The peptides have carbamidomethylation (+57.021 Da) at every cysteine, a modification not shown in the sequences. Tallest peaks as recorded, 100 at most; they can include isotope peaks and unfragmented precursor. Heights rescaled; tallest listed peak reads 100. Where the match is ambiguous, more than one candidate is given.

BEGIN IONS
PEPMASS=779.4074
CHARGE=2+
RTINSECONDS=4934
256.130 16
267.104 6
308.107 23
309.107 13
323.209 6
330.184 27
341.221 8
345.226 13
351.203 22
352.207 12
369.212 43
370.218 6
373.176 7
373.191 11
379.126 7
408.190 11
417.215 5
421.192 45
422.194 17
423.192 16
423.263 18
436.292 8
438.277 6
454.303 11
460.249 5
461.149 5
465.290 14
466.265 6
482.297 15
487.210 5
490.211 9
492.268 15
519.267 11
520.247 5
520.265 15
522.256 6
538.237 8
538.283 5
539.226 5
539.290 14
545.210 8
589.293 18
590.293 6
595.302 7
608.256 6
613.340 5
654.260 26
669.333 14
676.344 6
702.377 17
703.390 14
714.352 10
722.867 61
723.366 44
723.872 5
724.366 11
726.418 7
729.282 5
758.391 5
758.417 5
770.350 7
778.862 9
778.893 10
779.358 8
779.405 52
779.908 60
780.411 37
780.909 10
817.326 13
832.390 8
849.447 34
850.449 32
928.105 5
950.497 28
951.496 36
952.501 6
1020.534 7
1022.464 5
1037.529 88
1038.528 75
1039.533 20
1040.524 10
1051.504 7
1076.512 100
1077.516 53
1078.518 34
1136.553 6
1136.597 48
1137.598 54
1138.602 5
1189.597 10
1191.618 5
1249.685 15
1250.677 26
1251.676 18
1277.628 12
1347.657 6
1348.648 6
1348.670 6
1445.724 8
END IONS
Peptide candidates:
* IPASLPFYMDYIK [high, 99%]
Molecular formula: C76H112N14O19S; Precursor mass error: +3.4 ppm; Residues whose order the peaks leave open: A3-S4, P6-F7, Y11-K13
Peak annotations:
423.263 → y3
538.283 → y4
669.333 → y5
832.390 → y6
1076.512 → y8
1189.597 → y9
595.302 → y9^2
1347.657 → y11
722.867 → y12^2
369.212 → b4
482.297 → b5
726.418 → b7
1020.534 → b9
408.190 → y6-17^2
714.352 → y12-17^2
351.203 → b4-18
341.221 → a4
454.303 → a5
779.405 → parent^2
256.130 → int PAS
466.265 → int PASLP
654.260 → int PFYMD
817.326 → int PFYMDY
370.218 → b4 13C
723.366 → y12^2 13C
723.872 → y12^2 13C2
779.908 → parent^2 13C
780.411 → parent^2 13C2
780.909 → parent^2 13C3
1077.516 → y8 13C
1078.518 → y8 13C2
1348.670 → y11 13C

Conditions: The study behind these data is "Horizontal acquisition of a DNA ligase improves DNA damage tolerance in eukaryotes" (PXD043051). Sample source (organism): Adineta vaga. Sample details: material: whole animal soluble protein extract. The digestion used trypsin. Analysis was carried out on timsTOF Pro.